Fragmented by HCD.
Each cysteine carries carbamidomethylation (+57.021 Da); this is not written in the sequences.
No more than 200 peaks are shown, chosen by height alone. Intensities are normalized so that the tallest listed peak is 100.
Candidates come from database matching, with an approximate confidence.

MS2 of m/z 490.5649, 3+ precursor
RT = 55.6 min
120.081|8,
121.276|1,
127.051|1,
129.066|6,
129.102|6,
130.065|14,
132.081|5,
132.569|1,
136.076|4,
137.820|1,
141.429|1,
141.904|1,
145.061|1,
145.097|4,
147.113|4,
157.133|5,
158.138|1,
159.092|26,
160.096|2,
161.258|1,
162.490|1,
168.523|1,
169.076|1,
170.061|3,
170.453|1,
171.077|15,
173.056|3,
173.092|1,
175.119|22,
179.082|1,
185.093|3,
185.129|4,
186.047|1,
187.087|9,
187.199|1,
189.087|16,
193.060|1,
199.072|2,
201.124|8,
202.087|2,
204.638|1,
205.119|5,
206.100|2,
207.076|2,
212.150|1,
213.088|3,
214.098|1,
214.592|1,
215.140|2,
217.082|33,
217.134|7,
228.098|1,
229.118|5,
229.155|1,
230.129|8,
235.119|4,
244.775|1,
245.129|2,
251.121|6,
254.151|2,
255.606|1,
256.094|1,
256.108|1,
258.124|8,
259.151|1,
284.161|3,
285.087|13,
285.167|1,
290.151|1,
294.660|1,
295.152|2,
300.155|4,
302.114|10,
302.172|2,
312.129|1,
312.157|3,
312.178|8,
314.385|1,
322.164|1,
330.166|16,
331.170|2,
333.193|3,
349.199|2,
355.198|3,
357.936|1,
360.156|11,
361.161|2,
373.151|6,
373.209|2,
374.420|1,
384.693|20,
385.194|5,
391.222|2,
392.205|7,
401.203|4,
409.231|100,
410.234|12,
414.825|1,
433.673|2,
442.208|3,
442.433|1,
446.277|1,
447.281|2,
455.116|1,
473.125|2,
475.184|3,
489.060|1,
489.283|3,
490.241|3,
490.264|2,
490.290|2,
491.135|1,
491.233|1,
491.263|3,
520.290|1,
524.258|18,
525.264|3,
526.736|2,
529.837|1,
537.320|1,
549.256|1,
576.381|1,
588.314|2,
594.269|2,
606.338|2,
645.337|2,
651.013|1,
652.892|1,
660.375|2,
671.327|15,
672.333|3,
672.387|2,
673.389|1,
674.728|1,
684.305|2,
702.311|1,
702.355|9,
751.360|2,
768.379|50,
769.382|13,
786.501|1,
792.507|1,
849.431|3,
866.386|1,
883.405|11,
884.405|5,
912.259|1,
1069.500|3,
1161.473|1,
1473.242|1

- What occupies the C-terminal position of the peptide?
  Arginine, written R.

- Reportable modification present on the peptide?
  No, there is none to report.

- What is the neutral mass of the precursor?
  M = (m/z − 1.00728) × 3 = 1468.673 Da.

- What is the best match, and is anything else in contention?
  1. TDLAWDPFDPHR - 99%

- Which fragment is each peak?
  409.231: y3
768.379: y6
217.082: b2
159.092: imm. W
175.119: y1
384.693: y6++
524.258: y4
189.087: a2
330.166: b3
671.327: y5
769.382: y6 13C
410.234: y3 13C
883.405: y7
360.156: internal DPF
302.114: internal WD
312.178: y2
258.124: internal AW
230.129: internal AW-CO
120.081: imm. F
201.124: internal DL-CO
217.134: internal PF-CO
392.205: y3-NH3
373.151: internal AWD
229.118: internal DL
157.133: internal LA-CO
205.119: y3++
385.194: y6++ 13C
884.405: y7 13C
401.203: b4
235.119: internal PH
185.129: internal LA
300.155: internal DLA
442.208: y7++
672.333: y5 13C
213.088: internal DP
475.184: internal DPFD
312.157: b3-H2O
185.093: internal DP-CO
525.264: y4 13C
391.222: y3-H2O
526.736: y8-NH3++
302.172: a3
361.161: internal DPF 13C
331.170: b3 13C
594.269: internal PFDPH
295.152: y2-NH3
199.072: b2-H2O
160.096: imm. W 13C
751.360: y6-NH3
373.209: a4
684.305: b6-H2O
245.129: internal PF
702.311: b6
158.138: internal LA-CO 13C
866.386: y7-NH3

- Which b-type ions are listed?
  b2, b3, b4 and b6.

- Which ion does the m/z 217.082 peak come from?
  Peak m/z 217.082 -> b2: the first 2 residues (TD), charge 1+.

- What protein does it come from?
  Coronin-7 (CORO7, P57737), residues 548 to 559.